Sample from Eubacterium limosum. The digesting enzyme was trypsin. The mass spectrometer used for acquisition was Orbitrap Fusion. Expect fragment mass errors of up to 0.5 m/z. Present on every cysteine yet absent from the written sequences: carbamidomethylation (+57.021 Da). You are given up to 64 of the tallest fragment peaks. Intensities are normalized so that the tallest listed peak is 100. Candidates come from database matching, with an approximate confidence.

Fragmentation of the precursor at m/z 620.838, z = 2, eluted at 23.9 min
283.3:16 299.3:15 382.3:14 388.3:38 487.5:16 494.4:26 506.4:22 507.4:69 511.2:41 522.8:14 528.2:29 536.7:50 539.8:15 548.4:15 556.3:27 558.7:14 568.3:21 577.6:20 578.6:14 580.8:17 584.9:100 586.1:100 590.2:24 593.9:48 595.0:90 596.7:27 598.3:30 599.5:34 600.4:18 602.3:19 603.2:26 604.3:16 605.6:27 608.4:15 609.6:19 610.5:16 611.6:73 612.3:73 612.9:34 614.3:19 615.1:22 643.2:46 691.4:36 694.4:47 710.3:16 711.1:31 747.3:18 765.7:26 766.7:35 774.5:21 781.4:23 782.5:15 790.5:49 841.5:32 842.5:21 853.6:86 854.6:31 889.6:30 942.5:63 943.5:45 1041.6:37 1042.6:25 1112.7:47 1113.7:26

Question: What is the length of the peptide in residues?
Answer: The peptide is 11 residues long.

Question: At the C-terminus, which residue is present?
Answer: Arginine, symbol R.

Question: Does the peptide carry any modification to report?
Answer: Modifications to report: none.

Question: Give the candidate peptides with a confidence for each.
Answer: KAVTFAEYVGR
Chance of being right: 0.99

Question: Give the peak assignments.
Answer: y4 (494.4) | y6 (694.4) | y7 (841.5) | y8 (942.5) | y9 (1041.6) | y10 (1112.7) | b3 (299.3) | b4-H2O (382.3) | precursor-H2O(2+) (612.3) | y7+i (842.5) | y8+i (943.5) | y9+i (1042.6) | y10+i (1113.7)

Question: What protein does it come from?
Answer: Chaperone protein HtpG (htpG, A0AAC9W1V7), residues 424 to 434.

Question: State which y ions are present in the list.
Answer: y4, y6, y7, y8, y9 and y10.